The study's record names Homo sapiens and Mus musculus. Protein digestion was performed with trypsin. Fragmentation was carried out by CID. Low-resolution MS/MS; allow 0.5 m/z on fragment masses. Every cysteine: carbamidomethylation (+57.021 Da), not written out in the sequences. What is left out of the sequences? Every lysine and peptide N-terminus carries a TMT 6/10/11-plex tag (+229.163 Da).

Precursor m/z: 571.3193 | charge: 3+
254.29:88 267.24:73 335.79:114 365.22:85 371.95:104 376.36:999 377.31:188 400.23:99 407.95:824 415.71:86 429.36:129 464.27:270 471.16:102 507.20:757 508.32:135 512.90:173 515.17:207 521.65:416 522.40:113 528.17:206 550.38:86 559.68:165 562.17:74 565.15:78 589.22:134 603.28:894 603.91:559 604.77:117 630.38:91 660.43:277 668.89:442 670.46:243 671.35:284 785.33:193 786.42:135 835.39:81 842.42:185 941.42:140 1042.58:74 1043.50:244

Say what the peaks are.
376.36  y1 +K
507.20  y2 +M
254.29  y2(2+)
670.46  y3 +Y
335.79  y3(2+)
785.33  y4 +D
400.23  b2 +GI
407.95  b6(2+)
464.27  b7(2+) +L
1042.58  b8 +D
521.65  b8(2+)
603.28  b9(2+) +Y
668.89  b10(2+) +M
512.90  b8-H2O(2+)
377.31  y1 isotope
508.32  y2 isotope

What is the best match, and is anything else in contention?
#1 GITQNALDYMK	secure

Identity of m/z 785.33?
The annotation at m/z 785.33 is y4, which stands for the last 4 residues (DYMK), charge 1+.

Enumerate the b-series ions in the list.
b2, b6, b7, b8, b9 and b10.

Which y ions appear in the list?
y1, y2, y3 and y4.

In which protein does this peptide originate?
E3 ubiquitin-protein ligase UBR4 (UBR4, Q5T4S7, Homo sapiens), residues 4686 to 4696 (not unique: other genes encoding it, 1).